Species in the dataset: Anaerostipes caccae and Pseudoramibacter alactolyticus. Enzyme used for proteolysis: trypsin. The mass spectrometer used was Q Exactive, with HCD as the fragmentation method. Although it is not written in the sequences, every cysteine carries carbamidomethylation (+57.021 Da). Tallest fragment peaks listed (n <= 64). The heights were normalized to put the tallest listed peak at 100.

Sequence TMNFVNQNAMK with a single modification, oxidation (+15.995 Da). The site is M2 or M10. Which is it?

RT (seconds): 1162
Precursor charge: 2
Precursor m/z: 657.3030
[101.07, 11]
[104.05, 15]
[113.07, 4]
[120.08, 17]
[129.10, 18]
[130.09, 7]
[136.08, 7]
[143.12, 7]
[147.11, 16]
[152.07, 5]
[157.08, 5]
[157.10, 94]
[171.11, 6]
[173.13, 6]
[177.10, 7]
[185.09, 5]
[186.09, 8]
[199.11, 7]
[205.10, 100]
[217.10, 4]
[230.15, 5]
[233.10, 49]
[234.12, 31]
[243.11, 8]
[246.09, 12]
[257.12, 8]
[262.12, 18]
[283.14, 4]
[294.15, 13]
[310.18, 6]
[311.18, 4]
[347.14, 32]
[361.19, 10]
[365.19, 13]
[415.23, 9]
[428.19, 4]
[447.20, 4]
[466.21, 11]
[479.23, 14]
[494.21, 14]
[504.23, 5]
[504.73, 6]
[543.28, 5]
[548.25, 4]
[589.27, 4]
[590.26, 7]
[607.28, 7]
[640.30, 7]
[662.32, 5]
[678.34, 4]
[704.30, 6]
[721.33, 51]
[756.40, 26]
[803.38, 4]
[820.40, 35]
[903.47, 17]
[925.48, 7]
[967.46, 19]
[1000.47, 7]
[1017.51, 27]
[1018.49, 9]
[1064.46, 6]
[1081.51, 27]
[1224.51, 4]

Assigned site M10: TMNFVNQNAM[Oxidation]K. The site that agrees with b2 at 233.10, y6 at 721.33 and y7 at 820.40 is M10 and not M2.

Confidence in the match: high, 99%
Peak labels: 101.07 immonium Q | 104.05 immonium M | 120.08 immonium F | 129.10 y1-H2O | 130.09 y1-NH3 | 147.11 y1 | 186.09 internal NA | 205.10 a2 | 230.15 y2-CH4SO | 233.10 b2 | 234.12 internal NF-CO | 243.11 internal NQ | 246.09 internal MN | 262.12 internal NF | 294.15 y2 | 347.14 b3 | 361.19 internal NFV | 365.19 y3 | 415.23 y4-CH4SO | 466.21 a4 | 479.23 y4 | 494.21 b4 | 543.28 y5-CH4SO | 590.26 y5-NH3 | 607.28 y5 | 704.30 y6-NH3 | 721.33 y6 | 756.40 y7-CH4SO | 803.38 y7-NH3 | 820.40 y7 | 903.47 y8-CH4SO | 967.46 y8 | 1017.51 y9-CH4SO | 1081.51 y9